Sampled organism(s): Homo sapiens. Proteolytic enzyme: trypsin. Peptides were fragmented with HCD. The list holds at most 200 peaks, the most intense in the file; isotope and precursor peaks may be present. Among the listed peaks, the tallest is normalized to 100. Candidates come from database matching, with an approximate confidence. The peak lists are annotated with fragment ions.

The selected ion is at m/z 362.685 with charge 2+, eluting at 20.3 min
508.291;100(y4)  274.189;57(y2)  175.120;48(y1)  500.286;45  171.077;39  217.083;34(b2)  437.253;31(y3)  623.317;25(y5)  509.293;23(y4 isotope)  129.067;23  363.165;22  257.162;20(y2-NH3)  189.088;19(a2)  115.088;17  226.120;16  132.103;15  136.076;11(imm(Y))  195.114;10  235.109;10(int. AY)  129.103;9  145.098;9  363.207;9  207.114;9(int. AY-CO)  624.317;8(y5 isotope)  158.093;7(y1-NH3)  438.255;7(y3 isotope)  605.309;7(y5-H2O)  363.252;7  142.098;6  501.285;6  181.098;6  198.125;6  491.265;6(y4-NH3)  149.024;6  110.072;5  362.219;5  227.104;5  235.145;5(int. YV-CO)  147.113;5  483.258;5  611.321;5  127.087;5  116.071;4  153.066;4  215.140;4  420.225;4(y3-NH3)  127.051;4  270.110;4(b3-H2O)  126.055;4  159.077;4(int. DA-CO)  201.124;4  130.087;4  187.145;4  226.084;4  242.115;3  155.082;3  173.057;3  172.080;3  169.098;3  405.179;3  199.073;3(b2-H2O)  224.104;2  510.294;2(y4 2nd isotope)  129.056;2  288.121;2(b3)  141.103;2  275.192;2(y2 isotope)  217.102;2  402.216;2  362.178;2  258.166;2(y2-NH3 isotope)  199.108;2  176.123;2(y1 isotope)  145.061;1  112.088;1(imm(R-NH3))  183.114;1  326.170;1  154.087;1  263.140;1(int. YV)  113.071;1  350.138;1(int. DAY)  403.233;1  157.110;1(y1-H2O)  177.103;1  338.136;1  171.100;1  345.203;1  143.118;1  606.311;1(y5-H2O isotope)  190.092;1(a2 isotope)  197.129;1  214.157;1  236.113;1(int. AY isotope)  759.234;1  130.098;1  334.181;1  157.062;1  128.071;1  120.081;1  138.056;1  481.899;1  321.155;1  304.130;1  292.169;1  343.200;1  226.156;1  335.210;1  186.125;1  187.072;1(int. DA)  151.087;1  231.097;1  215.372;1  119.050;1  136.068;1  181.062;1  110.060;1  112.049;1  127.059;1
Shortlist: {"TDAYVR": "99%"}
PTMs: none; Elemental formula: C31H49N9O11; Calculated monoisotopic mass: 723.3552 Da; Share of listed intensity explained: 54%; Bond coverage: 5 of 5; Source protein: Retinoid isomerohydrolase (RPE65, Q16518); Protein positions: 86-91; Species: Homo sapiens; Precursor neutral mass: 723.355 Da; Order not shown by the fragments: none